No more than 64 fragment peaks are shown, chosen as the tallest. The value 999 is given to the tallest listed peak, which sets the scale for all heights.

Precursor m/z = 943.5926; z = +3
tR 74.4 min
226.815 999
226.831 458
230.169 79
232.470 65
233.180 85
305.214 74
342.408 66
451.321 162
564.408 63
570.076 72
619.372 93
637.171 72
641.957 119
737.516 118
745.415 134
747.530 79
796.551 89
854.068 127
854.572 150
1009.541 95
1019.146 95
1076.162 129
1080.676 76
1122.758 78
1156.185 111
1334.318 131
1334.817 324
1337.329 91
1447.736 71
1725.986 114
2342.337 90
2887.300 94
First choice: [+304.2071]-K[+304.2071]IK[+304.2071]PIVDLTDDNLK[+304.2071] (0.99)
Modifications: a TMTpro tag on the N-terminus, a TMTpro tag on K1, a TMTpro tag on K3 and a TMTpro tag on K14 | Molecular formula: C104[13C]28H226N22[15N]8O35 | Calculated mass: 2827.7529 Da | Matched intensity: 24% | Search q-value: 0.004 | From protein: Uncharacterized protein (Bd3702, Q6MH56) | Protein positions: 457-470 | Taxon: Bdellovibrio bacteriovorus | Observed mass: 2827.756 Da
Peaks accounted for: 305.21 = whole tag, 451.32 = y1, 564.41 = y2, 641.96 = b3(2+), 737.52 = b1, 796.55 = b6(2+), 854.07 = b7(2+), 854.57 = b7(2+) M+1, 1009.54 = y6, 1076.16 = b11(2+)

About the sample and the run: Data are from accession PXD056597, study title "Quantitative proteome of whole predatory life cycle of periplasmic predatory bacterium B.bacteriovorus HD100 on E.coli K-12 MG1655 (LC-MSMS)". Organism: Bdellovibrio bacteriovorus HD100. Recorded for this sample: strain: HD100 and K-12 MG1655; material: cell pellet; genotype: wild type; medium: Ca/HEPES buffer. The protease used was trypsin. Analysis was carried out on Orbitrap Fusion Lumos.